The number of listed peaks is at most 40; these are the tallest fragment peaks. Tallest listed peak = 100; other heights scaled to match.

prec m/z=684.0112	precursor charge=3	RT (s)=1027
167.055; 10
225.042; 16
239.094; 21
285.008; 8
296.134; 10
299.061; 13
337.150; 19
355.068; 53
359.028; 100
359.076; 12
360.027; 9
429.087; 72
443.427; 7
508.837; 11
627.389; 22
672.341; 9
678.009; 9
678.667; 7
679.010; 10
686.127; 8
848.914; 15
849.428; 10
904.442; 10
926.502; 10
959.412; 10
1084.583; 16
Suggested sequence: QPQGGNQQQSAGNQPNKIR, 0.60
Measured neutral mass: 2049.012 Da
Assigned peaks:
ion	m/z
b3-NH3	337.150
y5	627.389
precursor-H2O^3	678.009
y16^2	848.914
y17-NH3^2	904.442
y8	926.502
y10	1084.583

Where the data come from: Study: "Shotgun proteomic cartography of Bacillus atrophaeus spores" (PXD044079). Origin (species): Bacillus atrophaeus ATCC 9372. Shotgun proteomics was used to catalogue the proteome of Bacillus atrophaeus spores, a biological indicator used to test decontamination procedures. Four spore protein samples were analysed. Conditions of this sample: strain: ATCC 9372; material: spores; extract: SDS-PAGE single band, trypsin digest. Enzyme: trypsin. Instrument of acquisition: Q Exactive HF.